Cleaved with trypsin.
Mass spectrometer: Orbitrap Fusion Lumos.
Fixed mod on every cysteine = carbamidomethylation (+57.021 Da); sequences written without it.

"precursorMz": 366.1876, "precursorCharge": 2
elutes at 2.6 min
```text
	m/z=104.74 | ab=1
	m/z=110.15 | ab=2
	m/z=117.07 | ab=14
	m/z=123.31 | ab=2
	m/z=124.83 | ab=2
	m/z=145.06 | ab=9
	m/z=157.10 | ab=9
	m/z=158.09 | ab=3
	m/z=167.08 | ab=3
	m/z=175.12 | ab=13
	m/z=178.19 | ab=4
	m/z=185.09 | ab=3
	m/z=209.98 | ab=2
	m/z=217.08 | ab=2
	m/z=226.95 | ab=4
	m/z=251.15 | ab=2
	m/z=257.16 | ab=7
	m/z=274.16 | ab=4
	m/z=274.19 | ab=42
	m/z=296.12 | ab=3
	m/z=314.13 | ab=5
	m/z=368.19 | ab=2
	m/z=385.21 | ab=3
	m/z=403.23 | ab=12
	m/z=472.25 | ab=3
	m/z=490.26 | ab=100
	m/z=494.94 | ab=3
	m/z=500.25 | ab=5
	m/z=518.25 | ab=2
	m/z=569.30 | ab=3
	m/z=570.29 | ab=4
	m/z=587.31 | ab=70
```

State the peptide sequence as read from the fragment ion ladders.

Charge 2+ and m/z 366.1876 put the neutral mass of the precursor at 730.361 Da.

y series, C-terminal end first, starting from the mass of water plus a proton (19.018):
y1 175.12: +156.10 = R
y2 274.19: +99.07 = V
y3 403.23: +129.04 = E
y4 490.26: +87.03 = S
y5 587.31: +97.05 = P
From the last y ion to the whole peptide (MH+): 144.06 = a gap that may be G + S (this step gives no order)

These steps get as far as <gap 144.06>PSEVR, leaving the gaps open.

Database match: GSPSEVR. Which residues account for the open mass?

The gap of 144.06 is GS, calculated 144.053.
Whole peptide: calculated 730.361 Da, measured 730.361.

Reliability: very strong
Fragment assignments:
- a2+, 117.07
- b2+, 145.06
- internal SP-CO, 157.10
- y1-NH3+, 158.09
- internal SP-H2O, 167.08
- y1+, 175.12
- internal SP, 185.09
- internal SE, 217.08
- y2-NH3+, 257.16
- y2+, 274.19
- internal PSE-H2O, 296.12
- internal PSE, 314.13
- y3+, 403.23
- y4-H2O+, 472.25
- y4+, 490.26
- y5-NH3+, 570.29
- y5+, 587.31